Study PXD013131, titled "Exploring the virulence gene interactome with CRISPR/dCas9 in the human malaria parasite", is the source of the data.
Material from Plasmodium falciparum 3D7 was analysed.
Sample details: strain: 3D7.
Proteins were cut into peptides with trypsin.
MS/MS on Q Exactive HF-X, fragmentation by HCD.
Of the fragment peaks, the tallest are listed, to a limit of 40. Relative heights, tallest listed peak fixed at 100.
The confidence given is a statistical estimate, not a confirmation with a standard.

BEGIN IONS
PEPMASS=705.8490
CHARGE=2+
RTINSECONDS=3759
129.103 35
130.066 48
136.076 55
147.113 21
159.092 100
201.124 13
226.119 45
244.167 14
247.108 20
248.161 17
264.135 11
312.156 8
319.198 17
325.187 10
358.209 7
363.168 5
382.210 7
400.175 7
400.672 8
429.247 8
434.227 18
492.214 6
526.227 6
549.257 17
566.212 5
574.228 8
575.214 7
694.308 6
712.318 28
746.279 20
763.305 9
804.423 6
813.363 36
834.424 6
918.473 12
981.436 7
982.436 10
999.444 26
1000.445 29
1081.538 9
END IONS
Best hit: ESLYNDFIANPK (prob. 99%)
Mods: none
Theoretical neutral mass: 1409.6827 Da
Mass error: +0.5 ppm
Explained intensity: 24%
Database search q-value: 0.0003
Protein: TMEM205-like domain-containing protein (PF3D7_1237700, Q8I546)
Residues: 160-171
Taxon: Plasmodium falciparum
Measured neutral mass: 1409.683 Da
Fragment matches: y1 147.113; y2 244.167; y3 358.209; y4 429.247; y7 804.423; y8 918.473; y9 1081.538; y1-H2O 129.103; b3-H2O 312.156; imm Y 136.076